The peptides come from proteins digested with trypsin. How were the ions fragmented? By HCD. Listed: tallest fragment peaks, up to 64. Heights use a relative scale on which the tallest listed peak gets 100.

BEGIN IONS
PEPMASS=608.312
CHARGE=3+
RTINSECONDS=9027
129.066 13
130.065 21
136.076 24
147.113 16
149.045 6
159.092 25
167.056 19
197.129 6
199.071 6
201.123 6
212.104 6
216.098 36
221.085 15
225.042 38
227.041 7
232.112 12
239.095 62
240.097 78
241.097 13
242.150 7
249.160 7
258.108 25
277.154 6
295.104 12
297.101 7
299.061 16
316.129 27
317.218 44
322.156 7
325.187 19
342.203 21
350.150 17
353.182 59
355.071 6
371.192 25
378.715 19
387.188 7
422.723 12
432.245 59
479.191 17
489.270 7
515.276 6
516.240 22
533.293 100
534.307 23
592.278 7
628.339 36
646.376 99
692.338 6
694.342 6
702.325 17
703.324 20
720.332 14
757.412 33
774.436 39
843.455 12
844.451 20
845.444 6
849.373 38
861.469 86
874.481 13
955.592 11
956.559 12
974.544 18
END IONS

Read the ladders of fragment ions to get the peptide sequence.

The precursor at m/z 608.312, charge 3+, has a neutral mass of 1821.914 Da.

y series, reading in from the C-terminus, initial value water plus a proton (19.018):
y1 147.113: +128.095 = K
y3 317.218: +170.105 = a gap that fits A + V, or G + L/I (order open)
y4 432.245: +115.027 = possibly D
y5 533.293: +101.048 = T
y6 646.376: +113.083 = L/I
y7 774.436: +128.060 = Q
y8 861.469: +87.033 = S
y9 974.544: +113.075 = L/I
From the last y ion to the intact peptide (MH+): 848.38 = a gap (residues unknown)

Beginning at a proton (1.007), read the b ions from the N-terminus:
b2 258.108: +257.101 = a gap that fits A + W, or C(+57.02) + P, or E + Q (order open)
b3 371.192: +113.084 = L/I
b5 720.332: +349.140 = a gap that fits W + Y (order open)
b6 849.373: +129.041 = E

What the steps support is [gap 257.101]L[gap 349.140]ELSQLT[gap 115.027][gap 170.105]K; they leave the rest open. L stands for leucine or isoleucine, which have the same mass.

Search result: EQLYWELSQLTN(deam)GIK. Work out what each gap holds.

257.101: EQ, 257.101 by calculation
349.140: YW, 349.143 by calculation
115.027: N(deam), 115.027 by calculation
170.105: GI, 170.106 by calculation
The peptide's calculated mass is 1821.915 Da.

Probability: 99%
Labelled peaks: Y immonium 136.076, y1 147.113, W immonium 159.092, internal LS 201.123, internal SQ 216.098, b2-H2O 240.097, internal QL 242.150, internal LY-CO 249.160, b2 258.108, internal LY 277.154, internal WE 316.129, y3 317.218, internal YW-CO 322.156, internal YW 350.150, b3-H2O 353.182, b3 371.192, y7-H2O++ 378.715, internal LTN(deam)G 387.188, y8-NH3++ 422.723, y4 432.245, internal YWE 479.191, b4-H2O 516.240, y5 533.293, internal LYWE 592.278, y6 646.376, a5 692.338, b5-H2O 702.325, b5 720.332, y7-NH3 757.412, y7 774.436, y8-H2O 843.455, b6 849.373, y8 861.469, y9 974.544